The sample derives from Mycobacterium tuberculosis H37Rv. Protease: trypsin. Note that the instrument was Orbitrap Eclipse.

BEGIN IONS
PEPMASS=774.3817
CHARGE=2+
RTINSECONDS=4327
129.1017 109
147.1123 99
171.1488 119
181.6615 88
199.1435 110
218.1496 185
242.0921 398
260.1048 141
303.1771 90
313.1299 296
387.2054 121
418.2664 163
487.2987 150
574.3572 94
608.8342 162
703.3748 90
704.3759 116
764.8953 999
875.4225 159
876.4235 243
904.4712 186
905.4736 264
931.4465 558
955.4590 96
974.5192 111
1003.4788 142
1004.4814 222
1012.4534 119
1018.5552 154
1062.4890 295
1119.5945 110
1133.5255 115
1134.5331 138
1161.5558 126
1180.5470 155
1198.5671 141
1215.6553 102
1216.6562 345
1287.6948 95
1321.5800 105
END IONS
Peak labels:
| m/z | ion |
|---|---|
| 931.4465 | y8 |
| 1062.4890 | y9 |
| 1161.5558 | y10 |
| 1321.5800 | y11 |
| 387.2054 | b3 |
First choice: LIC[Carbamidomethyl]VMPENTSVER [0.90]
Molecular formula: C64H110N18O22S2
Error: +0.3 ppm
Share of listed intensity explained: 16%
Backbone bonds with an ion: 4 of 12
Probably co-isolated: VVVTKDETTIVEGAGDTDAIAGR/3 at m/z 773.07, with b2 199.1435, y3 303.1771, y5 487.2987, y7 703.3748, y9 875.4225, y11 1003.4788